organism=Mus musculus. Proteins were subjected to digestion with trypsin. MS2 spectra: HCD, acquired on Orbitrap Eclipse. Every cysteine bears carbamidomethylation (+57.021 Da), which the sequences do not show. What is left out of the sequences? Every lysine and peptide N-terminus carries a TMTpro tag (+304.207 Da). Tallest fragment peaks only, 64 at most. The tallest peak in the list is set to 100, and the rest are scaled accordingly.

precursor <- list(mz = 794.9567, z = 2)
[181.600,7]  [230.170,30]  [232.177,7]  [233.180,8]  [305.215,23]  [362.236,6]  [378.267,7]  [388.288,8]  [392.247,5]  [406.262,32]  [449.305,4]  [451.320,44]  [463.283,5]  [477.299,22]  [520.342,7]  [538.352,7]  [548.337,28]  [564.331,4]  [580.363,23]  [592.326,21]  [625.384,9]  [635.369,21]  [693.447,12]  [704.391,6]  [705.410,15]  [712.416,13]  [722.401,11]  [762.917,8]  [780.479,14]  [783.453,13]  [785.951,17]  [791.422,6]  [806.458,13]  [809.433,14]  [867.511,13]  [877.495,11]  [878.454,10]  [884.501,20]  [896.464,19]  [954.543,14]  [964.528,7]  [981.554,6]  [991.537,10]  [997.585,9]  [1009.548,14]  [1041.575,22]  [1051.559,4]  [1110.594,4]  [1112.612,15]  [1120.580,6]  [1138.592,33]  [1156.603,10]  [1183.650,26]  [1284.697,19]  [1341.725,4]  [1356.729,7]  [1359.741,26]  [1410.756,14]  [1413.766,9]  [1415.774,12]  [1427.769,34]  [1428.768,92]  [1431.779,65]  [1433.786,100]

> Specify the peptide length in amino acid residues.
10 residues in total.

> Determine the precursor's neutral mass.
1587.899 Da [(m/z − 1.00728) × 2].

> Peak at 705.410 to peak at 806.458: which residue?
They sit 101.048 apart, and that matches threonine (T) (residue mass 101.048).

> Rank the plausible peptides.
TGEITASSSK 0.99

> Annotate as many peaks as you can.
whole tag 305.22; a1 378.27; b1 406.26; y1 451.32; b2 463.28; y2-H2O 520.34; y2 538.35; a3 564.33; b3 592.33; y3 625.38; b4 705.41; y4 712.42; y5 783.45; precursor-H2O++ 785.95; b5 806.46; b6 877.50; y6 884.50; b7 964.53; y7 997.59; b8 1051.56; a9 1110.59; b9-H2O 1120.58; b9 1138.59; y9 1183.65

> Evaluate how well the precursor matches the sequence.
The calculated m/z equals 794.9555; accordingly, the error equals +1.5 ppm.

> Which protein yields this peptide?
Nuclear protein localization protein 4 homolog (Nploc4, P60670), residues 53 to 62.

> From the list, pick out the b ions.
b1, b2, b3, b4, b5, b6, b7, b8 and b9.

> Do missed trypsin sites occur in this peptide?
None.